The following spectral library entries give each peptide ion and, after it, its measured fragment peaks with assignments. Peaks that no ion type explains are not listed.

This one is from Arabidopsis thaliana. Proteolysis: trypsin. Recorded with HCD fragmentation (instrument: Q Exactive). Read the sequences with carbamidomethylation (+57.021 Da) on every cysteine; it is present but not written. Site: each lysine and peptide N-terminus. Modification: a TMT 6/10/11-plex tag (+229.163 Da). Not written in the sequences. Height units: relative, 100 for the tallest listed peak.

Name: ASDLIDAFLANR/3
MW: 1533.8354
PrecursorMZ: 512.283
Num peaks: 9
120.080 82 imm F
175.118 32 y1
360.199 27 y3
473.280 23 y4
503.260 100 b3
616.353 80 b4
620.351 31 y5
806.385 23 y7
844.453 28 b6
Confidence: 99%

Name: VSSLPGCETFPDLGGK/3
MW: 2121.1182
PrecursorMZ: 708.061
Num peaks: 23
120.082 75 imm F
133.045 11 imm C(cam)
185.095 14 internal-PD-CO
213.089 39 internal-PD
230.173 42 tag ion
315.116 12 internal-PGC
329.243 10 b1
376.282 20 y1
408.251 12 y6^2
433.303 17 y2
444.162 10 internal-PGCE
490.326 59 y3
503.310 36 b3
588.402 22 a4
598.387 13 b4-H2O
603.411 38 y4
616.395 100 b4
718.439 24 y5
770.470 19 b6
815.494 69 y6
930.510 8 b7
1059.550 10 b8
1142.580 9 b9-H2O
Confidence: 99%

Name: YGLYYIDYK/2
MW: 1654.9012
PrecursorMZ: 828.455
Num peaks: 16
136.075 25 imm Y
230.169 100 tag ion
365.238 9 a1
376.275 30 y1
393.234 12 b1
450.254 24 b2
535.343 12 a3
539.337 51 y2
563.338 26 b3
654.368 14 y3
698.402 8 a4
726.401 16 b4
861.464 7 a5
862.462 8 a5+i
889.468 10 b5
1117.582 13 b7
Confidence: 99%

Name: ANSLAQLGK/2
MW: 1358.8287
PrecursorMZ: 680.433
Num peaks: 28
230.173 100 tag ion
273.216 20 a1
301.211 30 b1
376.281 25 y1
387.262 6 a2
415.256 21 b2
433.304 52 y2
474.293 18 a3
502.290 39 b3
546.389 35 y3
587.381 20 a4
588.376 8 a4+i
597.363 6 b4-H2O
615.376 41 b4
656.432 9 y4-H2O
657.430 13 y4-NH3
671.429 8 precursor-H2O^2
671.920 31 precursor-NH3^2
674.450 29 y4
686.414 44 b5
745.487 45 y5
786.478 12 a6
814.475 56 b6
858.579 15 y6
927.556 21 b7
945.611 14 y7
984.575 8 b8
1059.660 18 y8
Confidence: 99%

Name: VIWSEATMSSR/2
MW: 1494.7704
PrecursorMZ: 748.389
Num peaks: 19
112.087 7 imm R-NH3
158.092 9 y1-NH3
175.118 30 y1
230.169 100 tag ion
301.243 36 a1
329.237 43 b1
332.157 7 y3-NH3
442.320 22 b2
628.405 7 b3
652.308 12 y6
715.430 8 b4
739.889 7 precursor-NH3^2
844.474 16 b5
868.386 11 y8
915.514 10 b6
1016.570 9 b7
1054.464 21 y9
1055.451 14 y9+i
1167.542 25 y10
Confidence: 99%

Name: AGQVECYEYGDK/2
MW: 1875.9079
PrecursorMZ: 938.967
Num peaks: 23
230.172 100 tag ion
273.215 13 a1
301.210 20 b1
358.230 14 b2
376.278 88 y1
458.294 13 a3
486.293 43 b3
491.316 10 y2
548.331 22 y3
557.365 20 a4
585.359 29 b4
711.394 37 y4
714.406 18 b5
840.441 20 y5
846.433 13 a6
874.435 18 b6
930.457 19 precursor-NH3^2
1003.505 13 y6
1037.502 19 b7
1163.520 14 y7
1166.544 24 b8
1292.556 20 y8
1501.655 22 b11
Confidence: 99%